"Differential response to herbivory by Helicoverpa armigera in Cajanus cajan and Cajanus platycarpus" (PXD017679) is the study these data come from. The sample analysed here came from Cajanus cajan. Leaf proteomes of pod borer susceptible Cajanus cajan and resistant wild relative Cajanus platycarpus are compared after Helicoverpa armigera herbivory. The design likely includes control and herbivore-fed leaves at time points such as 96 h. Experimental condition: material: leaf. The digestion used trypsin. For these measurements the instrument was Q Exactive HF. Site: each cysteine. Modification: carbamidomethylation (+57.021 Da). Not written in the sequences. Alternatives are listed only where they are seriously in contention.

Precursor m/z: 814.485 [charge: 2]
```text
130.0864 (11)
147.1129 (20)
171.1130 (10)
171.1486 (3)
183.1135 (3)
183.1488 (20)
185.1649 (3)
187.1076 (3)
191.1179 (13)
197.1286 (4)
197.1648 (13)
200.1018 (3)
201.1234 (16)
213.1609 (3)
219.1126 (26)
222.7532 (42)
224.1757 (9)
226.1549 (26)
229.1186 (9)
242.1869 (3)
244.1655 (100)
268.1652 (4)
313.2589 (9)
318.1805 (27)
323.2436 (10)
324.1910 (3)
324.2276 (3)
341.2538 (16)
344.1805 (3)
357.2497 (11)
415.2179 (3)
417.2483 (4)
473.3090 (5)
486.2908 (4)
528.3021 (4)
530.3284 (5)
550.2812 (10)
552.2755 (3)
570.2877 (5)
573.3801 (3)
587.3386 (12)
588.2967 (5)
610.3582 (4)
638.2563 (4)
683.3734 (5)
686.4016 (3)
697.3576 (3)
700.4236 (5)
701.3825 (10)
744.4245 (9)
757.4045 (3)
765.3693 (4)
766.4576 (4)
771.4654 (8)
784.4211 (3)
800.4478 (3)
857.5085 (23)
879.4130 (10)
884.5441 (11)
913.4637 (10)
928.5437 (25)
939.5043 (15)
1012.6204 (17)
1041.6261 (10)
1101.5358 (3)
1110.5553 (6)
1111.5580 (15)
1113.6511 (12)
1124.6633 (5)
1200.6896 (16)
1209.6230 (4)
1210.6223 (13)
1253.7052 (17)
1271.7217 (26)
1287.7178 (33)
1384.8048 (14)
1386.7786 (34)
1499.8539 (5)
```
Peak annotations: 130.0864: y1-NH3; 147.1129: y1; 185.1649: IV-CO internal; 187.1076: VS internal; 213.1609: IV internal; 224.1757: b2-H2O; 226.1549: y2-H2O; 242.1869: b2; 244.1655: y2; 313.2589: a3; 323.2436: b3-H2O; 324.2276: b3-NH3; 341.2538: b3; 344.1805: LTE internal; 357.2497: y3; 415.2179: ALTE internal; 486.2908: y4; 587.3386: y5; 700.4236: y6; 744.4245: b8; 771.4654: y7; 857.5085: b9; 884.5441: y8; 928.5437: b10; 1041.6261: b11; 1113.6511: y11; 1124.6633: b12-H2O; 1200.6896: y12; 1253.7052: b13-H2O; 1271.7217: b13; 1287.7178: y13; 1384.8048: b14; 1386.7786: y14; 1499.8539: y15
Top candidate: KIVSSTGALALTEIPK
How sure: confident, 99%
Modifications: none
Monoisotopic mass: 1626.9556 Da
Explained intensity: 57%
Species: Cajanus cajan
Residues whose order the peaks leave open: T6-A8